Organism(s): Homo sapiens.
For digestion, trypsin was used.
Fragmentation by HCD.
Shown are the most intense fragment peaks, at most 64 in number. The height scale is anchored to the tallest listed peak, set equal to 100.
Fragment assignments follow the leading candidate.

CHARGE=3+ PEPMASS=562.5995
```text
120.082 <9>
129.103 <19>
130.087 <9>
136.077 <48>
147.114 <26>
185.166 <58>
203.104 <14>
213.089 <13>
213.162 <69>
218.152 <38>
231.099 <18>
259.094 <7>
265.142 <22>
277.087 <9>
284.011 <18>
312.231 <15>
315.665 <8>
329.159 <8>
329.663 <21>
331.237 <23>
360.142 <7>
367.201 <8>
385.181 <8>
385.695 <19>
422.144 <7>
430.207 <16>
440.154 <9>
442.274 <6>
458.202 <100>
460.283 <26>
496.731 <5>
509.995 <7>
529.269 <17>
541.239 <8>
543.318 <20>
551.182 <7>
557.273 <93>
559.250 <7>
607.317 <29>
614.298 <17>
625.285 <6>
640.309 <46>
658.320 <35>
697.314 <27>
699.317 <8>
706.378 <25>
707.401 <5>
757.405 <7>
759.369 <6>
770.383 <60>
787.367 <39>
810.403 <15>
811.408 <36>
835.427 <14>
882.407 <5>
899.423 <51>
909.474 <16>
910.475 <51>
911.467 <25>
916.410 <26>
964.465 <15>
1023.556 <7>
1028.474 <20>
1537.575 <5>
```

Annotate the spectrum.
m/z 147.114: y1
m/z 218.152: y2
m/z 331.237: y3
m/z 460.283: y4
m/z 607.317: y5
m/z 770.383: y6
m/z 385.695: y6^2
m/z 899.423: y7
m/z 1028.474: y8
m/z 329.159: b3
m/z 458.202: b4
m/z 557.273: b5
m/z 658.320: b6
m/z 329.663: b6^2
m/z 787.367: b7
m/z 916.410: b8
m/z 129.103: y1-18
m/z 130.087: y1-17
m/z 442.274: y4-18
m/z 543.318: y5-64
m/z 835.427: y7-64
m/z 882.407: y7-17
m/z 964.465: y8-64
m/z 640.309: b6-18
m/z 385.181: b7-18^2
m/z 430.207: a4
m/z 759.369: a7
m/z 203.104: int(TE-28)
m/z 213.089: int(TE-18)
m/z 231.099: int(TE)
m/z 259.094: int(EE)
m/z 277.087: int(M(+15.99)E)
m/z 360.142: int(TEE)
m/z 422.144: int(EYM(+15.99)-18)
m/z 440.154: int(EYM(+15.99))
m/z 136.077: imm. Y

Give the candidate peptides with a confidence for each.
{"GRDEVTEEYM(+15.99)ELAK": "high, 99%"}

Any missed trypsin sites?
The count is 1, after R2.

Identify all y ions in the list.
y1, y2, y3, y4, y5, y6, y7 and y8.

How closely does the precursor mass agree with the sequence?
m/z calculated: 562.5944. Resulting error: +9.0 ppm.